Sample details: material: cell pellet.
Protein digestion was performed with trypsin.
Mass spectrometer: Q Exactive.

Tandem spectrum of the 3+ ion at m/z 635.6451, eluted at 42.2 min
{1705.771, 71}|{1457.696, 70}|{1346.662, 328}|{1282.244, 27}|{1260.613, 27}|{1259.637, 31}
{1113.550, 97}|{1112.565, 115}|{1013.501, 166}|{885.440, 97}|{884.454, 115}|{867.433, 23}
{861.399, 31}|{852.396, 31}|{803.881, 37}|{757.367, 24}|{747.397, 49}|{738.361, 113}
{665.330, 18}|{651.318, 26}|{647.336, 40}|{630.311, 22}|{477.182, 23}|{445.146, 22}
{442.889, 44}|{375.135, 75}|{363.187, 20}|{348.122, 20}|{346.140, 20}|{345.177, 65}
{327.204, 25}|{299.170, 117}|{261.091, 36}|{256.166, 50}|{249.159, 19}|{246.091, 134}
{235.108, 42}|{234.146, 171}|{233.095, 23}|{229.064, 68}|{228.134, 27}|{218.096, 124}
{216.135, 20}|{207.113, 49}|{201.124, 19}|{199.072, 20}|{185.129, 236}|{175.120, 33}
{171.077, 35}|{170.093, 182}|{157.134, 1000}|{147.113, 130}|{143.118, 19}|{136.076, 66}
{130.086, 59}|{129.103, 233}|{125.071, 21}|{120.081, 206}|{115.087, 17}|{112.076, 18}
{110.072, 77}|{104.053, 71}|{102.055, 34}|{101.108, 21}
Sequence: AINMESFVEHREVESK (near certain, 99%)
Chemical formula: C81H129N23O28S
Theoretical neutral mass: 1903.9098 Da
Precursor error: +1.9 ppm
Share of listed intensity explained: 78%
Cleavages seen: 12 of 15
Order not fixed by the main ion series: A1-I2, R11-V13
Peak identities:
{1705.771, 71} = ?|{1457.696, 70} = y_12-18|{1346.662, 328} = y_11|{1282.244, 27} = ?|{1260.613, 27} = ?|{1259.637, 31} = y_10
{1113.550, 97} = ?|{1112.565, 115} = y_9|{1013.501, 166} = y_8|{885.440, 97} = ?|{884.454, 115} = y_7|{867.433, 23} = y_7-17
{861.399, 31} = ?|{852.396, 31} = y_14-17^2|{803.881, 37} = y_13^2|{757.367, 24} = ?|{747.397, 49} = y_6|{738.361, 113} = y_12^2
{665.330, 18} = y_11-17^2|{651.318, 26} = ?|{647.336, 40} = ?|{630.311, 22} = y_10^2|{477.182, 23} = ?|{445.146, 22} = ?
{442.889, 44} = ?|{375.135, 75} = internal NME|{363.187, 20} = y_3|{348.122, 20} = internal MES|{346.140, 20} = ?|{345.177, 65} = y_3-18
{327.204, 25} = ?|{299.170, 117} = b_3|{261.091, 36} = internal ME|{256.166, 50} = ?|{249.159, 19} = ?|{246.091, 134} = internal NM
{235.108, 42} = internal SF|{234.146, 171} = y_2|{233.095, 23} = internal ME-28|{229.064, 68} = ?|{228.134, 27} = internal IN|{218.096, 124} = internal NM-28
{216.135, 20} = y_2-18|{207.113, 49} = internal SF-28|{201.124, 19} = ?|{199.072, 20} = ?|{185.129, 236} = b_2|{175.120, 33} = ?
{171.077, 35} = ?|{170.093, 182} = ?|{157.134, 1000} = a_2|{147.113, 130} = y_1|{143.118, 19} = ?|{136.076, 66} = ?
{130.086, 59} = y_1-17|{129.103, 233} = y_1-18|{125.071, 21} = ?|{120.081, 206} = imm F|{115.087, 17} = ?|{112.076, 18} = ?
{110.072, 77} = imm H|{104.053, 71} = imm M|{102.055, 34} = imm E|{101.108, 21} = imm K